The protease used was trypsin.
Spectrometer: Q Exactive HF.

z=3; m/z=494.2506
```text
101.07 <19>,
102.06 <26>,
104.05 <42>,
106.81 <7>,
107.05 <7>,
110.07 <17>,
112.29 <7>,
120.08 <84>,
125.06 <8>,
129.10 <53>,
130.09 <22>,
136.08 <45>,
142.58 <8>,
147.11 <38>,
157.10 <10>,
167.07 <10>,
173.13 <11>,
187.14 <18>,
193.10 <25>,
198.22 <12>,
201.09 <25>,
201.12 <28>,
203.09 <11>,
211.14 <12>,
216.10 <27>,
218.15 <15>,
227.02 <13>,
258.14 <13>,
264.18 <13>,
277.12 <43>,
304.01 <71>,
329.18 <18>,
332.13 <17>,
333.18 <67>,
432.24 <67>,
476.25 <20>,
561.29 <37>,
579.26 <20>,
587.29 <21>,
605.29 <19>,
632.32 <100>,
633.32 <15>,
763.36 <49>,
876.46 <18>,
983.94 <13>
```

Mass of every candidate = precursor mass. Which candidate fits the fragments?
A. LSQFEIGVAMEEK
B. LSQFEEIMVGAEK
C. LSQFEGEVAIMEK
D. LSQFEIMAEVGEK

Option D: LSQFEIMAEVGEK. How many b and y ions match? 7 for A, 6 for B, 6 for C and 10 for D.

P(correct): 99%
Explained peaks: y6 = 632.32 | imm. F = 120.08 | y4 = 432.24 | y3 = 333.18 | y1-H2O = 129.10 | y7 = 763.36 | FE internal = 277.12 | imm. M = 104.05 | y1 = 147.11 | y5 = 561.29 | b2 = 201.12 | SQ internal = 216.10 | imm. E = 102.06 | AE internal = 201.09 | y1-NH3 = 130.09 | b4 = 476.25 | b5 = 605.29 | imm. Q = 101.07 | b3 = 329.18 | MAE internal = 332.13 | y2-H2O = 258.14 | MA internal = 203.09 | a2 = 173.13 | VG internal = 157.10